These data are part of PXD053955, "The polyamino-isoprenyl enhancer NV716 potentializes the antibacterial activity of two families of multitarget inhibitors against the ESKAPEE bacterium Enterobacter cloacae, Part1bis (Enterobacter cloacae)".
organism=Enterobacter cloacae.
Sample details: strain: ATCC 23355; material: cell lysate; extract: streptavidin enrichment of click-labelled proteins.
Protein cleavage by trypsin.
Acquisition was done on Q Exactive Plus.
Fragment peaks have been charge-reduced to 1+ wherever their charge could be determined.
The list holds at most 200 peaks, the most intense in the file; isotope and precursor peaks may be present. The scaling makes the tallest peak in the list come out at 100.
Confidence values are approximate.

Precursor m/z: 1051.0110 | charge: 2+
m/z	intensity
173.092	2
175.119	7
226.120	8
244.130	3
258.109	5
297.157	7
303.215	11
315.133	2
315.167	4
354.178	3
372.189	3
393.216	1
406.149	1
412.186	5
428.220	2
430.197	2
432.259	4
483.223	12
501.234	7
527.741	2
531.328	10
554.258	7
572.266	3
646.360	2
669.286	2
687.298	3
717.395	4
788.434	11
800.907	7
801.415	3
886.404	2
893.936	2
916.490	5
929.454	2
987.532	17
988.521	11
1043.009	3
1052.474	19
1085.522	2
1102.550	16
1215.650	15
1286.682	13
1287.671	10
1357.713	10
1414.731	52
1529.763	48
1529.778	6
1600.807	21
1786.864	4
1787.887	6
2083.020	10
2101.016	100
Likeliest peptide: AATAGEAN(+0.98)GAALDAQAADVEKR
Confidence: almost certain, 99%
Mods: deamidation on N8
Theoretical neutral mass: 2100.0083 Da
Mass error: -0.4 ppm
Share of listed intensity explained: 85%
Protein's organism: Enterobacter cloacae
Order not shown by the fragments: A1-T3
Interpreted peaks: 173.092 = int. AT, 175.119 = y1, 226.120 = b3-H2O, 244.130 = b3, 258.109 = int. AGE, 297.157 = b4-H2O, 303.215 = y2, 315.133 = int. DAQ, 315.167 = b4, 354.178 = b5-H2O, 372.189 = b5, 432.259 = y3, 483.223 = b6-H2O, 501.234 = b6, 531.328 = y4, 554.258 = b7-H2O, 572.266 = b7, 646.360 = y5, 669.286 = b8-H2O, 687.298 = b8, 717.395 = y6, 788.434 = y7, 800.907 = y16^2, 801.415 = y16^2 M+1, 886.404 = b11, 893.936 = y18^2, 916.490 = y8, 929.454 = y19^2, 987.532 = y9, 1085.522 = y10-NH3, 1102.550 = y10, 1215.650 = y11, 1286.682 = y12, 1357.713 = y13, 1414.731 = y14, 1529.763 = y15, 1600.807 = y16, 1786.864 = y18, 2101.016 = precursor